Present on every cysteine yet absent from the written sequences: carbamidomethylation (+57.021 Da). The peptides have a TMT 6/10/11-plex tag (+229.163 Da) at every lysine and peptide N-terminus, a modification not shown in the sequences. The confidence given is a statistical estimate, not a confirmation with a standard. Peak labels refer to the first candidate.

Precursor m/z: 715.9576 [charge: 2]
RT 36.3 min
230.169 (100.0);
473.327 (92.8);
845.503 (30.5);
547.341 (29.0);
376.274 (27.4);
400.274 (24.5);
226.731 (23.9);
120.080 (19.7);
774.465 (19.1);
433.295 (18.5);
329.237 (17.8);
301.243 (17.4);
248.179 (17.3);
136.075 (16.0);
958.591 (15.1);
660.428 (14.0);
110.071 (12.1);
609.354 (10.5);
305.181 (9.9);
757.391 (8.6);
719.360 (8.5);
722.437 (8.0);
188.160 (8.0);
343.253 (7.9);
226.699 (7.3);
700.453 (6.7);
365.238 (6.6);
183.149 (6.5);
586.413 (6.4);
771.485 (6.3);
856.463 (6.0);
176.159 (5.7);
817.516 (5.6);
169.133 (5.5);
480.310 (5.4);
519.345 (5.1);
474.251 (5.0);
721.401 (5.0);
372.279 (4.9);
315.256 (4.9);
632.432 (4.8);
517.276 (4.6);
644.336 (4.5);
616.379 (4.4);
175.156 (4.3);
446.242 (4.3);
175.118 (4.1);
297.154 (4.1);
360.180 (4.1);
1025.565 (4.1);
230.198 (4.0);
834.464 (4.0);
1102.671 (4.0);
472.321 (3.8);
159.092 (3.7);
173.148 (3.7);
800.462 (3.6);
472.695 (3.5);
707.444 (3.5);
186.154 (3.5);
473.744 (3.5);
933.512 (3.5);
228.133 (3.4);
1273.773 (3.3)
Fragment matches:
mz,ion
376.274,y1 +K
473.327,y2 +P
586.413,y3 +I
771.485,y5 +NA
1102.671,y8 +AFI
329.237,b1 +V
400.274,b2 +A
547.341,b3 +F
660.428,b4 +I
774.465,b5 +N
845.503,b6 +A
958.591,b7 +I
301.243,a1
372.279,a2
519.345,a3
632.432,a4
817.516,a6
707.444,precursor-17^2+
228.133,int. IN
446.242,int. AFIN
120.080,imm F
230.169,whole tag
Assignment: VAFINAIPK (secure)
Modified residues: only the fixed ones
Mass error: -3.9 ppm
Matched intensity: 61%
Bonds covered: 8 of 8
Measured neutral mass: 1429.901 Da
Residues the ladder does not order: none

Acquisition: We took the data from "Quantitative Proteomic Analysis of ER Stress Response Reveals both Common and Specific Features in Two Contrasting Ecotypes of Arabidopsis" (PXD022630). Organism(s): Arabidopsis thaliana. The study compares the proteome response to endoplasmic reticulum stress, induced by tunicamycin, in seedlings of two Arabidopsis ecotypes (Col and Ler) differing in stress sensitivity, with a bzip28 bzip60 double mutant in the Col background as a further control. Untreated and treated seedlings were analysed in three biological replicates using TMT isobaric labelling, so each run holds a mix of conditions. Sample details: material: whole seedlings. Protease for the digest: trypsin. MS2 spectra: HCD, acquired on Q Exactive.